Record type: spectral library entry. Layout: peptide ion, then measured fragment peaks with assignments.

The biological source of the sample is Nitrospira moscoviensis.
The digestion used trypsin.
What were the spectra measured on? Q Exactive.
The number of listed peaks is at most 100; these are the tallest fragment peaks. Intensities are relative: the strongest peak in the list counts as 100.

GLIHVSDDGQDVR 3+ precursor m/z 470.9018
x=101.07 y=9 = immonium Q
x=102.06 y=12
x=110.07 y=36 = immonium H
x=116.02 y=5
x=120.08 y=11
x=126.13 y=8
x=129.07 y=5
x=129.10 y=33
x=130.09 y=12
x=136.08 y=7
x=143.12 y=80 = a2
x=147.11 y=22
x=155.08 y=5
x=158.09 y=8 = y1-17
x=166.06 y=15
x=171.11 y=12 = b2
x=173.13 y=20
x=175.12 y=46 = y1
x=183.15 y=5
x=185.13 y=4
x=186.09 y=6
x=186.12 y=5
x=187.11 y=8
x=187.14 y=8
x=200.14 y=6
x=201.12 y=18
x=203.05 y=8
x=204.13 y=8
x=209.14 y=11
x=212.14 y=5
x=215.14 y=10
x=218.15 y=21
x=223.15 y=6
x=229.12 y=6
x=231.11 y=6
x=234.12 y=9
x=237.13 y=16
x=240.13 y=4
x=241.08 y=4
x=243.13 y=8
x=244.16 y=5
x=247.64 y=8
x=250.13 y=5 = y4-18^2
x=251.15 y=39
x=257.16 y=6 = y2-17
x=270.62 y=9
x=274.19 y=100 = y2
x=283.17 y=34
x=297.17 y=39
x=329.18 y=11
x=330.13 y=6
x=330.17 y=7
x=331.20 y=6
x=347.19 y=9
x=350.22 y=13 = IHV internal
x=353.71 y=10
x=357.21 y=5
x=357.25 y=4
x=358.16 y=5
x=359.24 y=5
x=363.79 y=4
x=381.80 y=9
x=389.21 y=41 = y3
x=393.26 y=6 = a4
x=394.21 y=12
x=412.22 y=7
x=421.25 y=17 = b4
x=426.80 y=5
x=438.78 y=4
x=440.22 y=4
x=457.24 y=4
x=458.22 y=6
x=476.23 y=13
x=492.32 y=5
x=494.27 y=11
x=500.24 y=12 = y4-17
x=517.27 y=8 = y4
x=520.32 y=11 = b5
x=522.27 y=20
x=523.25 y=16
x=541.26 y=20
x=554.21 y=4
x=556.31 y=11
x=557.26 y=6
x=574.29 y=13 = y5
x=575.30 y=20
x=593.34 y=33
x=607.35 y=4 = b6
x=621.33 y=39
x=635.35 y=5
x=640.32 y=10
x=676.35 y=27
x=689.32 y=6 = y6
x=722.38 y=5 = b7
x=742.36 y=4
x=771.43 y=5
x=817.45 y=6
x=856.34 y=6
x=891.37 y=6 = y8
x=990.44 y=5 = y9
Certainty: confident, 99%